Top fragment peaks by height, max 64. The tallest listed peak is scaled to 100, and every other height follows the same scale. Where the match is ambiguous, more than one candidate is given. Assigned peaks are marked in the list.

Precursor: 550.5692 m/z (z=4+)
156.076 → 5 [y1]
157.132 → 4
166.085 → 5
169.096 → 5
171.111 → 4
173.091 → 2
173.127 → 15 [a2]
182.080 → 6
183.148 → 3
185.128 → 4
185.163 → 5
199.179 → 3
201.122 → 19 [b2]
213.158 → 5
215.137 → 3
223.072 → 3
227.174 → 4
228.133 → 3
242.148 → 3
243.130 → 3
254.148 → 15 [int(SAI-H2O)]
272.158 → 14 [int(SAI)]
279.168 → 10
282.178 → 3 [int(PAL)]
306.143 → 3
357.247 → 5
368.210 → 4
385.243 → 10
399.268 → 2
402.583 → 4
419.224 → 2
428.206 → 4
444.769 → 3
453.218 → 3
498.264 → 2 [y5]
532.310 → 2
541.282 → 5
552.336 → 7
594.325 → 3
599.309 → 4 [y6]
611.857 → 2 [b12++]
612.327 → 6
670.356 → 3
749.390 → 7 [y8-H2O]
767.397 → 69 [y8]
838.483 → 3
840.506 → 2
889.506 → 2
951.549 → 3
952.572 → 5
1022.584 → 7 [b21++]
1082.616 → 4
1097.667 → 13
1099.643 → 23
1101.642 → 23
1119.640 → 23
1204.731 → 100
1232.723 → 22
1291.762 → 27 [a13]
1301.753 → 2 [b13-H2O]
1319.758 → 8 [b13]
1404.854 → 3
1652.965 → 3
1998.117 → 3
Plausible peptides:
#1 ISPALLEKAKGNPIPATSAIAH	fairly confident
Modified residues: none
Formula: C99H167N27O29
Monoisotopic mass: 2198.2423 Da
Precursor mass error: +2.4 ppm
Bonds covered: 7 of 21
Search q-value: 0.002
Taxon: Caenorhabditis elegans
Precursor neutral mass: 2198.248 Da

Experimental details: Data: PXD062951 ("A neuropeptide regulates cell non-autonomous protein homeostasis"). The sample derives from Caenorhabditis elegans. The sample: material: whole worms (adult hermaphrodites); time: day 2 of adulthood; medium: liquid culture with E. coli OP50; extract: methanol/water/acetic acid peptide extract, delipidated, size-excluded, C18 desalted. No digest: the peptides were measured without adding a protease. Tandem mass spectra were obtained on Q Exactive.